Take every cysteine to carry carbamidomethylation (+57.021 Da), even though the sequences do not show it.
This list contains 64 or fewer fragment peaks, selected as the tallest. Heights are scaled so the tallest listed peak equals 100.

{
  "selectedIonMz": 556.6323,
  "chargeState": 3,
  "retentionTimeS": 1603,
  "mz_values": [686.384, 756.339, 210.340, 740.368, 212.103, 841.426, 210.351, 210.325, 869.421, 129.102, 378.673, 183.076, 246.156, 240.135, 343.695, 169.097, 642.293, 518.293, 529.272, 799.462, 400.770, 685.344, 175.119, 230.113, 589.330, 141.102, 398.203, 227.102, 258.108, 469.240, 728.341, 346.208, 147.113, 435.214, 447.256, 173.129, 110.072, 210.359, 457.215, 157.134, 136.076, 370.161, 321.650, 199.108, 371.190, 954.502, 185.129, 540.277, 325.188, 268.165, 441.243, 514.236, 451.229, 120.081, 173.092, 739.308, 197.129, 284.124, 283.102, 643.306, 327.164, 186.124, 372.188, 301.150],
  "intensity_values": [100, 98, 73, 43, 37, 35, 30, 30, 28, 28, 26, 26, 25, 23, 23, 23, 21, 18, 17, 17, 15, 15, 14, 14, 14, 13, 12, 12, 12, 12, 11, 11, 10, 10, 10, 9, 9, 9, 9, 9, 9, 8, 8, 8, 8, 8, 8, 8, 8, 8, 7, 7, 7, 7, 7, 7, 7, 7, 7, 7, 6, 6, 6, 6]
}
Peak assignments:
147.113: y1
346.208: y4
447.256: y5
518.293: y6
589.330: y7
686.384: y8
343.695: y8²⁺
799.462: y9
457.215: b5
514.236: b6
642.293: b7
321.650: b7²⁺
756.339: b8
378.673: b8²⁺
869.421: b9
435.214: b9²⁺
540.277: b11²⁺
129.102: y1-H2O
739.308: b8-NH3
370.161: b8-NH3²⁺
728.341: a8
841.426: a9
212.103: internal ATG-H2O
230.113: internal ATG
240.135: internal PAA
301.150: internal AATG
398.203: internal PAATG
469.240: internal PAATGA
Shortlist:
- DGRGAGQNIIPAATGAAK: 0.99
Calculated mass: 1666.8751 Da; Precursor mass error: -0.0 ppm; Observed mass: 1666.875 Da

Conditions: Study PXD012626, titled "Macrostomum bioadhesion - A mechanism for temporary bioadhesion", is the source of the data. Organism of origin: Macrostomum lignano. Experimental condition: strain: DV1. Enzyme used for proteolysis: trypsin. Instrument = Q Exactive; fragmentation = HCD.